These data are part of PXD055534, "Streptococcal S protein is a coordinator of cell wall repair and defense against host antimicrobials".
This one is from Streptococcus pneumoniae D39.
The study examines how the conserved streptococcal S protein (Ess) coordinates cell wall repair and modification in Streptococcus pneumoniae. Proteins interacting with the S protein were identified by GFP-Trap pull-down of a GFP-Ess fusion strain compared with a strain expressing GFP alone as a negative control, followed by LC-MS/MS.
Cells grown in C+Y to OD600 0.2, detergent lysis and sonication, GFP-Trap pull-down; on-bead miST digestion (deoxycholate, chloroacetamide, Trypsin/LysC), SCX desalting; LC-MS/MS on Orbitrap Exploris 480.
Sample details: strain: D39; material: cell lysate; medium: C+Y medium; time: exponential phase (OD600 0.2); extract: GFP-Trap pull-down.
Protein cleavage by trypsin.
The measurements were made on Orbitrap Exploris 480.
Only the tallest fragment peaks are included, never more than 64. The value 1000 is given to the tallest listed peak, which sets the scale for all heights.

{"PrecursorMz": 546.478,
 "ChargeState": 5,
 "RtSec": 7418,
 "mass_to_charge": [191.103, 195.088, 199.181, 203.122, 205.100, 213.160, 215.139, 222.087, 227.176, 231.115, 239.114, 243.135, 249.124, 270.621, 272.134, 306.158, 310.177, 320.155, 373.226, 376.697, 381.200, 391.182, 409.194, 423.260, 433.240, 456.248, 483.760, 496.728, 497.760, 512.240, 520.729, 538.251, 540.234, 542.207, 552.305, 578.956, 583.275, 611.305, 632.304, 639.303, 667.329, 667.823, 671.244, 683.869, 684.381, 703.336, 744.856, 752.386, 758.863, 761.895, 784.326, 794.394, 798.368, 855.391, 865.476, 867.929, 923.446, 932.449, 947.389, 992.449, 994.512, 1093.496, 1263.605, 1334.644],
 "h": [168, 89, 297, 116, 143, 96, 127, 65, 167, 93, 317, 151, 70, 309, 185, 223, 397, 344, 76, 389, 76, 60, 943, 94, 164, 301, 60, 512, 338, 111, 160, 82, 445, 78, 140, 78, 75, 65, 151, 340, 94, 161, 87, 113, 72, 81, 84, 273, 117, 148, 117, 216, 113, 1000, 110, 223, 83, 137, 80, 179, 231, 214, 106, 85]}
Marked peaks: 195.088 HG internal; 199.181 LL-CO internal; 203.122 MV-CO internal; 205.100 b3++; 213.160 VL internal; 215.139 IT internal; 227.176 LL internal; 231.115 MV internal; 239.114 TH internal; 243.135 LE internal; 270.621 b4++; 272.134 b2; 310.177 y2; 320.155 b5++; 376.697 b6++; 381.200 b9+++; 391.182 b3-H2O; 409.194 b3; 423.260 y3; 433.240 b7++; 496.728 y8++; 497.760 b8++; 512.240 a4; 538.251 y9-H2O++; 540.234 b4; 552.305 y4; 578.956 y16+++; 611.305 a5; 632.304 y11++; 639.303 b5; 667.329 y5; 667.823 y12++; 703.336 y13++; 744.856 y14++; 752.386 b6; 761.895 b14++; 794.394 y15++; 798.368 y6; 855.391 y7; 865.476 b7; 867.929 y16++; 923.446 y17-H2O++; 932.449 y17++; 992.449 y8; 994.512 b8; 1093.496 y9; 1263.605 y11; 1334.644 y12
Candidates, best first:
1) RDHMVLLEFVT[Dehydrated]AAGITHGMDELYK (0.90)
Modified residues: dehydration on T11
Formula: C122H190N32O35S2
Matched intensity: 85%
Bonds covered: 21 of 23
Protein: Green fluorescent protein (GFP, P42212)
Order not shown by the fragments: R1-D2, Y23-K24